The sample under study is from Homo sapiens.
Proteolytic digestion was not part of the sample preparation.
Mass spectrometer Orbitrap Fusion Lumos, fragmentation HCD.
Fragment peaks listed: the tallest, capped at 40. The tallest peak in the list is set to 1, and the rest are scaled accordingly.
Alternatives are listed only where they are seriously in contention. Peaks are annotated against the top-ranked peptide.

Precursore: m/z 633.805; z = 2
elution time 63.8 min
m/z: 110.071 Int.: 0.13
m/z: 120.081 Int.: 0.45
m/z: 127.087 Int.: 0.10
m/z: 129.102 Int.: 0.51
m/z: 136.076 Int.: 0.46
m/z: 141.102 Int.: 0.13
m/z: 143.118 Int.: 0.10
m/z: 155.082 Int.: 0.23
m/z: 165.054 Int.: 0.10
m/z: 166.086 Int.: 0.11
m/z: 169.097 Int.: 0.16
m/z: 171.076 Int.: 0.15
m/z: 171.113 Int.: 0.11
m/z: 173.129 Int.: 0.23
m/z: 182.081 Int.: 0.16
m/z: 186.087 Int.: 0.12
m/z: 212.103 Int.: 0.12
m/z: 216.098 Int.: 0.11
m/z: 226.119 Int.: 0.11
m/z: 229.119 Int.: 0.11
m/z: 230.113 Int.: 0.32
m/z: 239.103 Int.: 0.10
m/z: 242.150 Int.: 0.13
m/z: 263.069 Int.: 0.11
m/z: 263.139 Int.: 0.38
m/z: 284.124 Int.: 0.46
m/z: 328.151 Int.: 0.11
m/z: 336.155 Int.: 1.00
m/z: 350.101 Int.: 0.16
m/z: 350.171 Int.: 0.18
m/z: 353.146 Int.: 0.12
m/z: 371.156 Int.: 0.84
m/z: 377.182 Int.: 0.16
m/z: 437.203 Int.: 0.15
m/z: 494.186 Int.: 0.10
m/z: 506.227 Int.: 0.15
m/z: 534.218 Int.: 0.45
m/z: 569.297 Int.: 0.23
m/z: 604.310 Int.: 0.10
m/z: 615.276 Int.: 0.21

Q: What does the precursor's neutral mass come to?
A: Computed: 1265.595 Da. Method: (m/z − 1.00728) × 2.

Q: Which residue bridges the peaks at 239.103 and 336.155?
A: The match is proline (P): gap 97.052, residue mass 97.053.

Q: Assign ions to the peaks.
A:
| m/z | ion |
|---|---|
| 120.081 | imm(F) |
| 136.076 | imm(Y) |
| 182.081 | y1 |
| 212.103 | b2-H2O |
| 230.113 | b2 |
| 239.103 | y2 |
| 328.151 | internal PET |
| 336.155 | y3 |
| 377.182 | b3 |
| 437.203 | y4 |
| 604.310 | b5 |

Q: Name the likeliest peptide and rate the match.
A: TQFINPETPGY (prob. 99%)

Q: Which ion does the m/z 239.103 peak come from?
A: m/z 239.103, ion y2, the last 2 residues (GY), charge 1+.